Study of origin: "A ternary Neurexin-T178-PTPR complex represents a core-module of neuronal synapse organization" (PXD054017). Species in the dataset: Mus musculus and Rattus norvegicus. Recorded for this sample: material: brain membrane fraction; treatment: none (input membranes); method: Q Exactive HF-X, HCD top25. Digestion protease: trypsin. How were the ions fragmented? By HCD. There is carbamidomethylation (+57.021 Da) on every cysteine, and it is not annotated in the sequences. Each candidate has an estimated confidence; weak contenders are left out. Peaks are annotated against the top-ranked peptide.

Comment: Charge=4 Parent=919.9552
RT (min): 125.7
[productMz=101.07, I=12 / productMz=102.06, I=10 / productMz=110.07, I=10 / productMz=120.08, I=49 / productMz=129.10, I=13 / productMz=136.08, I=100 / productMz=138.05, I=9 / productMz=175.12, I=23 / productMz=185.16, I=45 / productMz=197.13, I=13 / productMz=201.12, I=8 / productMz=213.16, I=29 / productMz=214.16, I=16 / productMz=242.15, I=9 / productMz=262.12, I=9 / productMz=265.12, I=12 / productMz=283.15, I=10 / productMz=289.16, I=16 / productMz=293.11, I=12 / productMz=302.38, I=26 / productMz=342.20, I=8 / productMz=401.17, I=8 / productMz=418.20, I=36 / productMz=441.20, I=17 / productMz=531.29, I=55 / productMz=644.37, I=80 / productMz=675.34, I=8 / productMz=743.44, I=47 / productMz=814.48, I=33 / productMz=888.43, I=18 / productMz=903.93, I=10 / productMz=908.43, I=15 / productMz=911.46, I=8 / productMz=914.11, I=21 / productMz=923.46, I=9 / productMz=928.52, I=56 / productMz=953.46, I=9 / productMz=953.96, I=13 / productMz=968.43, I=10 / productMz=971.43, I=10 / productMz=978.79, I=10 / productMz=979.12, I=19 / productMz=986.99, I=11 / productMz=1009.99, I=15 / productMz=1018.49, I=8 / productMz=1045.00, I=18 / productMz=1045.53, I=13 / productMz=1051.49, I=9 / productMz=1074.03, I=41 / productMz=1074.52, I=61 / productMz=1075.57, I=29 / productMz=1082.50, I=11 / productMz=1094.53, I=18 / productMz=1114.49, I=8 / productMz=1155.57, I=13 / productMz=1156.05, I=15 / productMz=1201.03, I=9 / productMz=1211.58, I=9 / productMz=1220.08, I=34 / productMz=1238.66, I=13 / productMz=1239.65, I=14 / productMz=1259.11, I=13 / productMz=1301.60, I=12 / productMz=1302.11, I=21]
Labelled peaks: 101.07 immonium Q, 102.06 immonium E, 110.07 immonium H, 120.08 immonium F, 136.08 immonium Y, 175.12 y1, 185.16 a2, 213.16 b2, 214.16 int(LQ-28), 242.15 int(LQ), 262.12 int(FN), 265.12 int(YE-28), 293.11 int(YE), 342.20 b3, 401.17 y3-17, 418.20 y3, 531.29 y4, 644.37 y5, 675.34 y11-18^2+, 743.44 y6, 814.48 y7, 928.52 y8, 953.46 b17^2+, 953.96 b17^2+ isotope, 978.79 b25^3+, 979.12 b25^3+ isotope, 1009.99 b18^2+, 1045.53 b10-18, 1074.03 b19^2+, 1074.52 b19^2+ isotope, 1075.57 y9, 1155.57 b20^2+, 1211.58 b21-17^2+, 1220.08 b21^2+, 1238.66 y10, 1239.65 y10 isotope, 1301.60 b22^2+, 1302.11 b22^2+ isotope
Best match: LVEAAEEAHLKHEFDADLQYEYFNAVLINER (99%)
Chemical formula: C166H246N42O53; Theoretical neutral mass: 3675.7845 Da; Explained intensity: 75%; Bonds covered: 15 of 30; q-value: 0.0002